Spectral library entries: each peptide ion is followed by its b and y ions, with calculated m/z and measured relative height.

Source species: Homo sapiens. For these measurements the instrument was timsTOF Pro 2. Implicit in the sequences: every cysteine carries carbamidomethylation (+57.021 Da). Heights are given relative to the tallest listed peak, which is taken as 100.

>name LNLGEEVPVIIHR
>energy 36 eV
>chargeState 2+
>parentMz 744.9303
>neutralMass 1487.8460
Mass	Intensity %	assignment
228.134	45	b2
312.178	45	y2
341.218	35	b3
398.240	28	b4
425.262	13	y3
527.282	14	b5
538.346	54	y4
637.414	32	y5
656.325	54	b6
734.467	100	y6
755.393	31	b7
833.536	51	y7
852.446	27	b8
951.515	26	b9
962.578	45	y8
1064.599	28	b10
1091.621	18	y9
1148.642	43	y10
1177.683	13	b11
1261.726	28	y11
1314.742	12	b12
1375.769	13	y12

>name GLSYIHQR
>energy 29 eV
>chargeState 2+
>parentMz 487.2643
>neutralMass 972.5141
Mass	Intensity %	assignment
258.145	54	b3
303.178	31	y2
421.208	62	b4
440.236	72	y3
534.292	35	b5
553.320	45	y4
671.351	48	b6
716.384	58	y5
799.410	10	b7
803.416	100	y6

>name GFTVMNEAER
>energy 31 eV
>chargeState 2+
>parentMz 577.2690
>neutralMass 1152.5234
Mass	Intensity %	assignment
304.162	12	y2
306.145	9	b3
375.199	9	y3
405.213	8	b4
504.241	11	y4
618.284	27	y5
749.325	100	y6
779.339	12	b7
848.393	35	y7
850.376	2	b8
949.441	21	y8

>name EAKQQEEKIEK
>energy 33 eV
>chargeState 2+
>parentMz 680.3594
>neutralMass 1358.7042
Mass	Intensity %	assignment
276.155	41	y2
389.239	100	y3
517.334	48	y4
646.377	82	y5
714.342	79	b6
775.420	91	y6
843.384	73	b7
903.478	100	y7
971.479	54	b8
1031.537	48	y8
1084.563	36	b9

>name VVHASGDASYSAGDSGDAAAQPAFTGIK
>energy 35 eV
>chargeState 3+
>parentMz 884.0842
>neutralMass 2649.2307
Mass	Intensity %	assignment
317.218	14	y3
407.240	4	b4
418.266	17	y4
431.245	14	y8++
466.764	9	y9++
494.230	11	b10++
494.272	7	b5
502.282	15	y10++
537.746	19	b11++
551.294	14	b6
565.334	22	y5
573.265	10	b12++
595.314	10	y12++
601.775	8	b13++
623.825	19	y13++
636.372	6	y6
659.289	28	b14++
666.321	9	b7
667.341	19	y14++
702.805	28	b15++
724.854	11	y15++
731.316	11	b16++
733.424	100	y7
737.358	14	b8
753.365	9	y16++
788.829	20	b17++
788.884	6	y17++
824.348	39	b18++
824.390	15	b9
832.400	25	y18++
859.866	36	b19++
861.483	36	y8
895.385	36	b20++
913.931	9	y19++
932.520	41	y9
957.447	10	y20++
959.414	57	b21++
987.453	12	b10
1003.557	21	y10
1007.940	10	b22++
1043.459	8	b23++
1074.485	15	b11
1074.594	6	y11
1078.990	11	y23++
1116.993	9	b24++
1145.522	9	b12
1158.025	9	y25++
1167.517	12	b25++
1189.621	8	y12
1196.028	4	b26++
1202.544	5	b13
1246.643	8	y13
1252.570	8	b27++
1317.571	13	b14
1333.675	5	y14
1404.603	11	b15
1448.702	4	y15
1505.723	2	y16
1576.651	11	b17

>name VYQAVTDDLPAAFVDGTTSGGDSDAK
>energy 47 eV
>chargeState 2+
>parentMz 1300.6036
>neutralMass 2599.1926
Mass	Intensity %	assignment
263.139	74	b2
391.198	69	b3
561.303	69	b5
649.279	58	y7
662.351	57	b6
736.311	38	y8
777.378	68	b7
837.358	61	y9
892.405	64	b8
995.428	53	y11
1005.489	51	b9
1110.455	58	y12
1244.616	14	b12
1356.591	38	y14
1391.684	85	b13
1427.629	70	y15
1490.753	100	b14
1595.718	54	y17

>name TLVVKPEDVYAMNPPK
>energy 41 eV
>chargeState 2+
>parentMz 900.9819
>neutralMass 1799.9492
Mass	Intensity %	assignment
314.207	100	b3
413.276	76	b4
455.261	81	y4
541.371	64	b5
657.339	73	y6
919.471	68	y8
981.562	44	b9
1144.625	39	b10
1260.593	41	y11
1388.688	81	y12
1460.745	17	b13

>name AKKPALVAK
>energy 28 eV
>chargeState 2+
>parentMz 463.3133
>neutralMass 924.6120
Mass	Intensity %	assignment
200.139	3	b2
218.150	3	y2
317.218	3	y3
328.234	6	b3
425.287	3	b4
430.302	6	y4
496.324	3	b5
501.340	4	y5
598.392	100	y6
609.408	6	b6
708.477	12	b7
726.487	36	y7
779.514	5	b8
854.582	1	y8

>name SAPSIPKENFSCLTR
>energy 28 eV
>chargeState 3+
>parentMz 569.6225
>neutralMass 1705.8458
Mass	Intensity %	assignment
256.129	19	b3
276.167	33	y2
389.251	32	y3
392.195	20	y6++
536.277	22	b10++
549.281	36	y4
577.785	33	y9++
626.311	92	y10++
636.313	31	y5
682.853	28	y11++
716.350	36	b13++
726.369	60	y12++
774.896	100	y13++
783.382	11	y6
810.414	22	y14++
810.436	4	b8
897.425	11	y7
924.479	33	b9
1026.467	20	y8
1154.562	10	y9
1251.615	11	y10
1619.821	4	y14

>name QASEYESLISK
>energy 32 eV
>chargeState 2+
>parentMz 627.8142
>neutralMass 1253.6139
Mass	Intensity %	assignment
234.145	75	y2
347.229	23	y3
416.178	55	b4
460.313	11	y4
547.345	44	y5
579.241	21	b5
676.388	91	y6
839.451	57	y7
908.400	51	b8
968.494	100	y8
1021.484	56	b9
1055.526	78	y9
1108.516	51	b10
1126.563	81	y10

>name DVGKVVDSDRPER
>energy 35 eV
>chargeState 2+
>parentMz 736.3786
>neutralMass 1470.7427
Mass	Intensity %	assignment
401.214	100	y3
557.315	93	y4
598.356	20	b6
713.383	19	b7
759.374	72	y6
915.442	100	b9
973.470	43	y8
1072.538	93	y9

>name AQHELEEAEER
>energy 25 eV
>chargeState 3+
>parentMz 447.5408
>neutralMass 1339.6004
Mass	Intensity %	assignment
304.162	37	y2
337.162	61	b3
354.669	25	b6++
419.190	19	b7++
433.204	100	y3
438.209	23	y7++
466.204	47	b4
504.241	90	y4
571.260	28	y9++
579.289	67	b5
633.284	60	y5
635.289	38	y10++
708.331	48	b6
762.326	37	y6
837.374	29	b7
875.411	19	y7
908.411	22	b8
1037.453	23	b9